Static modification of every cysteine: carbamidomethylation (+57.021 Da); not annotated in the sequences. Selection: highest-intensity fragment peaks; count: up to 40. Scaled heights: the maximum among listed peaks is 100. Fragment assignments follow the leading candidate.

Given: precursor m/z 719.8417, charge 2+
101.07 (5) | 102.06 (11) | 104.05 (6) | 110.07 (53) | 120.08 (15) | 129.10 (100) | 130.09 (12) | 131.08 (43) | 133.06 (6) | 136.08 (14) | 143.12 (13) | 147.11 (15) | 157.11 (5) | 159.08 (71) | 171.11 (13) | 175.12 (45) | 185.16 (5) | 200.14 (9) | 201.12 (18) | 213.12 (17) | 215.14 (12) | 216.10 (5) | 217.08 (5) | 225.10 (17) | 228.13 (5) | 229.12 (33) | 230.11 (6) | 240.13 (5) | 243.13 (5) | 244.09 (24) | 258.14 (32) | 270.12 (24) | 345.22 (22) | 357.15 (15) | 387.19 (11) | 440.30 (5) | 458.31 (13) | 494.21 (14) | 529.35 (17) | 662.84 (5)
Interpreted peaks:
102.06  immonium E
104.05  immonium M
110.07  immonium H
131.08  a2+
133.06  y1+
159.08  b2+
240.13  b3-H2O+
258.14  b3+
270.12  y2+
357.15  y3+
387.19  b4+
494.21  y4+
Leading candidate: SAVELNSMLHSHN
Confidence in the match: almost certain
Calculated mass: 1437.6671 Da; Bonds covered: 7 of 12; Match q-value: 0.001; Order not fixed by the main ion series: S1-A2, L5-L9

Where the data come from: Organism(s): Vibrio anguillarum. For digestion, trypsin was used. Spectra were recorded on Q Exactive using HCD fragmentation.